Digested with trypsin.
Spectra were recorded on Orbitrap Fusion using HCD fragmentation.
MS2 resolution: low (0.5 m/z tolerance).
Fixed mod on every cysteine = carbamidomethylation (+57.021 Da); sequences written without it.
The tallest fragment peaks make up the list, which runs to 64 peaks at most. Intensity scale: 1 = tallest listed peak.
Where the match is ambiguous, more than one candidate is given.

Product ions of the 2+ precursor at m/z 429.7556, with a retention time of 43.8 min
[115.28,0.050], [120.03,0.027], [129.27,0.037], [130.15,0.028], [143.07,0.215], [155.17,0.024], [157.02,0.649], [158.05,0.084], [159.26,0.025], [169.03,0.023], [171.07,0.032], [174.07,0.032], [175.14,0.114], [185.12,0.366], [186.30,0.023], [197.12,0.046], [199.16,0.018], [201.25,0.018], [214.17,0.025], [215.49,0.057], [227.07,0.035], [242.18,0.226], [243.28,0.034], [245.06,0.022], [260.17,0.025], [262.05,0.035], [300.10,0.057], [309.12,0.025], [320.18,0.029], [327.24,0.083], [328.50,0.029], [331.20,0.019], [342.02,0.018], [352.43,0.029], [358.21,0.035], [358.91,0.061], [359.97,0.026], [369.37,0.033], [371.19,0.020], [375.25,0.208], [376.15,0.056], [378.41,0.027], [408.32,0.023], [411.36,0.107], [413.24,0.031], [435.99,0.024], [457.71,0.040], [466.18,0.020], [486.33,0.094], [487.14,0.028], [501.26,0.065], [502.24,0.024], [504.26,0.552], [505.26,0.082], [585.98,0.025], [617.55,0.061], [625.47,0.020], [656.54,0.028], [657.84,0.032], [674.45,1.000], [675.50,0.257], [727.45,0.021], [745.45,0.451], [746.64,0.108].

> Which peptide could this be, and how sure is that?
LAGIELSR
ID confidence: confident

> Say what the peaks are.
mz,ion
157.02,a2 or y1-18
175.14,y1
185.12,b2
214.17,a3
242.18,b3
327.24,a4
358.21,y3-17
375.25,y3
376.15,y3 13C
486.33,y4-18
487.14,y4-18 13C
504.26,y4
505.26,y4 13C
674.45,y6
675.50,y6 13C
727.45,y7-18
745.45,y7
746.64,y7 13C